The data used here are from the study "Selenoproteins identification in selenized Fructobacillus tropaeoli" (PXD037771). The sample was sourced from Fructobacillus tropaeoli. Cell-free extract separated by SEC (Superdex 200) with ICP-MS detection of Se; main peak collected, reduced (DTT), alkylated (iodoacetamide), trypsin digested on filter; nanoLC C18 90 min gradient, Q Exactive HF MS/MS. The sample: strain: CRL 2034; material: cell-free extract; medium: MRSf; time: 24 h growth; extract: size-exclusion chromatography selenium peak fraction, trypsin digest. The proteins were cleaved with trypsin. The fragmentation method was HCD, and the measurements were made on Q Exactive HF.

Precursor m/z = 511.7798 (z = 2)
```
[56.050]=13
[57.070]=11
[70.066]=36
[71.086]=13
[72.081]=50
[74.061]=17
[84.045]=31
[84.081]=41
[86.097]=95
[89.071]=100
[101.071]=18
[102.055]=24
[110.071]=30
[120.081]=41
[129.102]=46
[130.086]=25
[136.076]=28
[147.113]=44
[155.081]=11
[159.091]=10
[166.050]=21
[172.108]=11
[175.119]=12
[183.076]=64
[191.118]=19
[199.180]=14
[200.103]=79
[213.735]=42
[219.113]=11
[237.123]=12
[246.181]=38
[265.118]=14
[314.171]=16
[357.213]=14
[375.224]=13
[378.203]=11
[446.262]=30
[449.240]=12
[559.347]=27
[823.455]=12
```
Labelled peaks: 147.113 y1 +K | 246.181 y2 +V | 375.224 y3 +E | 446.262 y4 +A | 559.347 y5 +L | 823.455 y7 +TY | 200.103 b2 +AQ | 129.102 y1-H2O | 130.086 y1-NH3 | 357.213 y3-H2O | 183.076 b2-NH3 | 172.108 a2 | 237.123 internal TY-CO | 265.118 internal TY | 314.171 internal LAE | 378.203 internal TYL | 449.240 internal TYLA | 72.081 imm V | 74.061 imm T | 84.045 imm E-H2O | 84.081 imm K-NH3 | 86.097 imm L/I | 101.071 imm Q | 102.055 imm E | 136.076 imm Y
Candidate: AQTYLAEVK (prob. 99%)
Mods: none
Chemical formula: C46H75N11O15
Theoretical neutral mass: 1021.5444 Da
Precursor error: +0.6 ppm
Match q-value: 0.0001
Protein's organism: Fructobacillus tropaeoli
Residues the ladder does not order: A1-Q2, T3-Y4